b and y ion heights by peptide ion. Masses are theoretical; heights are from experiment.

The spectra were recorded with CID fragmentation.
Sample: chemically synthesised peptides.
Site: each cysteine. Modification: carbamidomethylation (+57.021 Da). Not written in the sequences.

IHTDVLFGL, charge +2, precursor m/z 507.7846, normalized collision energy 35
189.123 391 y2
234.116 2 b4^2+
251.150 9 b2
283.650 1 b5^2+
336.192 584 y3
340.192 3 b6^2+
352.198 7 b3
413.727 93 b7^2+
442.237 325 b8^2+
449.276 235 y4
451.243 6 y8^2+
467.225 15 b4
548.344 25 y5
566.293 257 b5
663.371 9 y6
679.377 737 b6
764.419 13 y7
826.446 999 b7
883.467 316 b8
901.478 4 y8

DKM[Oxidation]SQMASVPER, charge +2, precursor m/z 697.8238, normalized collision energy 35
244.129 66 b2
304.162 19 y2
369.151 16 b6^2+
391.165 44 b3
395.200 4 y7^2+
401.214 999 y3
448.186 5 b8^2+
478.197 29 b4
500.283 183 y4
546.247 7 b10^2+
576.263 30 y10^2+
587.315 319 y5
606.255 79 b5
640.310 485 y11^2+
658.352 382 y6
737.296 92 b6
789.392 354 y7
808.333 147 b7
895.365 89 b8
917.451 129 y8
994.433 524 b9
1004.483 395 y9
1091.486 14 b10
1151.518 256 y10
1220.529 41 b11

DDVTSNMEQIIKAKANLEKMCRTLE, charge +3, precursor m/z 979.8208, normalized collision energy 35
330.130 38 b3
362.192 12 y3
405.186 6 y6^2+
431.177 50 b4
469.233 31 y7^2+
518.209 33 b5
518.293 33 y4
533.755 43 y8^2+
590.297 44 y9^2+
632.252 34 b6
647.318 38 y10^2+
678.324 118 y5
682.837 80 y11^2+
687.832 24 b12^2+
723.351 18 b13^2+
746.884 128 y12^2+
763.293 92 b7
782.403 181 y13^2+
787.398 77 b14^2+
809.364 242 y6
822.917 77 b15^2+
846.450 225 y14^2+
879.938 58 b16^2+
892.335 129 b8
902.992 806 y15^2+
936.480 101 b17^2+
937.459 316 y7
959.534 197 y16^2+
1001.002 25 b18^2+
1020.394 26 b9
1023.564 243 y17^2+
1065.049 50 b19^2+
1066.502 175 y8
1088.085 486 y18^2+
1130.569 64 b20^2+
1133.478 56 b10
1153.605 426 y19^2+
1179.586 63 y9
1210.585 577 b21^2+
1210.627 577 y20^2+
1246.562 85 b11
1254.143 962 y21^2+
1288.635 86 b22^2+
1293.629 95 y10
1304.666 999 y22^2+
1339.159 25 b23^2+
1364.666 134 y11
1374.657 10 b12
1411.714 7 y24^2+
1445.694 43 b13
1492.761 33 y12
1563.798 31 y13
1573.789 27 b14
1644.826 10 b15
1691.893 21 y14
1804.977 7 y15
1918.061 2 y16

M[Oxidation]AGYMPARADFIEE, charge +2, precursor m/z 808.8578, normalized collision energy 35
276.101 43 b3
277.103 71 y2
390.187 67 y3
439.165 113 b4
440.214 15 y7^2+
483.220 4 b9^2+
524.259 13 y9^2+
537.255 53 y4
540.734 37 b10^2+
570.205 271 b5
589.779 13 y10^2+
614.268 273 b11^2+
652.282 28 y5
667.258 13 b6
670.810 335 b12^2+
671.311 335 y11^2+
699.822 38 y12^2+
723.320 55 y6
735.331 999 b13^2+
735.340 999 y13^2+
738.295 57 b7
879.421 67 y7
894.396 64 b8
950.458 21 y8
965.433 83 b9
1047.510 937 y9
1080.460 170 b10
1178.551 276 y10
1227.529 290 b11
1340.613 654 b12
1341.614 376 y11
1398.636 76 y12
1469.655 20 b13
1469.673 20 y13

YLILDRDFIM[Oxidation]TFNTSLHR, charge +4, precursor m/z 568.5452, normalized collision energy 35
171.436 1 y4^3+
175.119 7 y1
205.119 2 y5^3+
213.135 6 y3^2+
243.133 7 y6^3+
277.155 94 b2
292.156 1 y7^3+
307.174 3 y5^2+
312.178 19 y2
364.196 6 y6^2+
374.850 5 y9^3+
390.239 26 b3
412.545 13 y10^3+
425.262 15 y3
445.243 5 b7^2+
461.568 7 y11^3+
488.254 27 y8^2+
499.910 27 y12^3+
503.323 21 b4
512.294 28 y4
518.777 20 b8^2+
561.772 48 y9^2+
575.319 2 b9^2+
590.286 83 y14^3+
613.342 16 y5
618.314 24 y10^2+
618.350 24 b5
627.981 361 y15^3+
665.675 999 y16^3+
691.848 18 y11^2+
699.360 7 b11^2+
699.687 7 b17^3+
703.370 85 y17^3+
727.385 24 y6
749.361 12 y12^2+
774.451 9 b6
827.412 4 y13^2+
829.916 3 b13^2+
874.453 5 y7
880.440 5 b14^2+
884.925 3 y14^2+
889.478 5 b7
923.956 5 b15^2+
941.467 3 y15^2+
975.501 5 y8
980.498 1 b16^2+
998.009 1 y16^2+
1036.546 5 b8
1054.552 1 y17^2+
1122.536 1 y9
1149.630 2 b9
1296.666 1 b10
1382.688 1 y11

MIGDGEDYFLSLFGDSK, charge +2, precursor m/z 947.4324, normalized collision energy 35
302.153 35 b3
349.172 36 y3
406.193 242 y4
417.180 86 b4
474.202 58 b5
507.269 34 y9^2+
553.262 529 y5
603.244 72 b6
646.314 18 y11^2+
666.346 350 y6
718.271 146 b7
739.346 60 y13^2+
753.378 999 y7
796.859 58 y14^2+
825.370 501 y15^2+
866.462 694 y8
881.335 542 b8
881.912 290 y16^2+
1013.530 786 y9
1028.403 189 b9
1141.487 315 b10
1176.594 441 y10
1228.519 97 b11
1291.620 533 y11
1341.603 146 b12
1420.663 120 y12
1477.685 345 y13
1488.672 167 b13
1545.693 27 b14
1592.712 104 y14
1649.733 493 y15
1660.720 166 b15
1747.752 33 b16
1762.817 5 y16

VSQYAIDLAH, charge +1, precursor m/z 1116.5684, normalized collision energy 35
315.166 4 b3
340.198 61 y3
455.225 280 y4
478.230 21 b4
549.267 94 b5
568.309 141 y5
639.346 130 y6
662.351 181 b6
777.378 413 b7
802.409 184 y7
890.462 451 b8
930.468 49 y8
961.499 999 b9
1017.500 41 y9

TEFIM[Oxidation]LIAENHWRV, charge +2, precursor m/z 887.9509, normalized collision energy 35
274.187 54 y2
378.166 89 b3
456.228 12 y7^2+
460.267 292 y3
491.250 54 b4
512.770 9 y8^2+
569.312 22 y9^2+
597.326 201 y4
638.285 74 b5
642.830 72 y10^2+
658.321 43 b11^2+
699.372 170 y11^2+
711.369 412 y5
751.361 189 b12^2+
751.370 189 b6
772.906 410 y12^2+
829.411 747 b13^2+
837.427 32 y13^2+
840.411 364 y6
864.454 160 b7
911.448 999 y7
935.491 47 b8
1024.532 425 y8
1064.533 54 b9
1137.616 293 y9
1178.576 24 b10
1284.652 189 y10
1315.635 182 b11
1397.736 28 y11
1501.714 123 b12
1544.804 14 y12

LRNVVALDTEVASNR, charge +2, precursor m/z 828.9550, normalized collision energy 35
270.192 26 b2
289.162 6 y2
376.194 14 y3
384.235 30 b3
441.264 9 b8^2+
446.212 2 y8^2+
447.231 39 y4
483.304 26 b4
538.273 5 y10^2+
546.299 203 y5
556.309 6 b10^2+
582.372 59 b5
587.807 11 y11^2+
605.843 9 b11^2+
637.341 9 y12^2+
641.362 4 b12^2+
653.409 59 b6
675.342 26 y6
694.362 4 y13^2+
741.899 16 b14^2+
766.493 106 b7
772.413 54 y14^2+
776.390 990 y7
881.520 999 b8
891.417 135 y8
982.568 22 b9
1004.501 123 y9
1075.538 253 y10
1111.611 227 b10
1174.606 160 y11
1210.679 129 b11
1273.675 71 y12
1281.716 70 b12
1368.748 23 b13
1387.718 156 y13
1482.791 94 b14

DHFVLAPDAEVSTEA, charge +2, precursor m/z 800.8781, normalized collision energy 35
253.093 19 b2
320.145 13 y3
400.162 17 b3
407.177 26 y4
448.219 2 b8^2+
499.230 60 b4
506.246 26 y5
548.259 11 b10^2+
612.314 144 b5
635.288 37 y6
641.309 82 b12^2+
683.351 405 b6
691.833 229 b13^2+
706.325 138 y7
743.365 104 y14^2+
756.354 999 b14^2+
780.404 83 b7
821.352 8 y8
895.431 25 b8
918.405 210 y9
966.468 36 b9
989.442 63 y10
1095.510 72 b10
1102.526 33 y11
1194.579 105 b11
1201.595 3 y12
1281.611 33 b12
1348.663 4 y13
1382.659 82 b13

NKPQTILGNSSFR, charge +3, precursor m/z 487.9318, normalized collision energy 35
175.119 15 y1
205.113 1 y3^2+
234.632 2 b4^2+
243.145 64 b2
248.629 4 y4^2+
285.156 47 b5^2+
305.651 65 y5^2+
322.187 50 y2
334.162 62 y6^2+
340.198 5 b3
341.698 416 b6^2+
390.704 363 y7^2+
398.240 743 b7^2+
409.219 164 y3
426.751 311 b8^2+
447.246 61 y8^2+
468.257 40 b4
496.251 114 y4
527.288 200 b10^2+
561.799 26 y10^2+
569.304 199 b5
570.804 89 b11^2+
610.294 460 y5
610.325 460 y11^2+
644.338 33 b12^2+
667.316 999 y6
674.373 10 y12^2+
682.388 473 b6
780.400 587 y7
795.472 87 b7
852.494 39 b8
893.484 9 y8
966.537 2 b9
994.532 1 y9

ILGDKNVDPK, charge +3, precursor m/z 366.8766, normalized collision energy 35
147.113 10 y1
227.175 194 b2
229.634 2 y4^2+
244.166 571 y2
264.163 1 b5^2+
284.197 4 b3
286.656 2 y5^2+
350.703 4 y6^2+
359.193 5 y3
370.719 2 b7^2+
399.224 5 b4
408.217 3 y7^2+
428.232 999 b8^2+
436.727 404 y8^2+
458.261 4 y4
476.759 6 b9^2+
493.269 142 y9^2+
527.319 3 b5
572.304 4 y5
700.399 1 y6
740.430 2 b7
815.426 1 y7